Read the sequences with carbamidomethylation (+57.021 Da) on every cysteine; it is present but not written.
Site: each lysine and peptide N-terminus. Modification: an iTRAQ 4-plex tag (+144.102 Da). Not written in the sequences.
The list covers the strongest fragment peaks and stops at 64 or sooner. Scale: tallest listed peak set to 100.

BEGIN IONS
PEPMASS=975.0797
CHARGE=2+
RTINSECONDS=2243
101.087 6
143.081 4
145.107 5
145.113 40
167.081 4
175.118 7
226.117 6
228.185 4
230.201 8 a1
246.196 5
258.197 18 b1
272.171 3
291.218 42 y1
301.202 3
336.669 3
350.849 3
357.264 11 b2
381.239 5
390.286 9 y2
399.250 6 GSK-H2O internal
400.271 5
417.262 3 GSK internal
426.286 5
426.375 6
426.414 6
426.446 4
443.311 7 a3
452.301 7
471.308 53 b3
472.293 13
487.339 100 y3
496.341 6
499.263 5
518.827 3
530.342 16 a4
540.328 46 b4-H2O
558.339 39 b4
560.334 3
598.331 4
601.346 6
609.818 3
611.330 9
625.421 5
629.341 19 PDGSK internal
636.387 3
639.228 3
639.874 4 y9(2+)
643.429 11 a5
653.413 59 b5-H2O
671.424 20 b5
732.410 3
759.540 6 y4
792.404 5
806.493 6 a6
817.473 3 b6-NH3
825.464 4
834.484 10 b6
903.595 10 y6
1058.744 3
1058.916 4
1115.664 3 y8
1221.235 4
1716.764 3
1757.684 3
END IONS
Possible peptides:
* LVNSLYPDGSKPVK: 99%
PTMs: only the fixed ones; Molecular formula: C81[13C]9H149N20[15N]3O24; Precursor mass error: +4.6 ppm; Matched intensity: 69%; From protein: Transgelin (TAGLN, Q01995); Species: Homo sapiens; Residues whose order the peaks leave open: P7-D8, G9-S10

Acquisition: The specimen is from Homo sapiens. Conditions of this sample: material: brain vessel tissue; groups in itraq mix: control and three intracranial aneurysm subgroups (pooled). Proteolytic enzyme: trypsin. Precursors were fragmented using HCD; instrument: LTQ Orbitrap.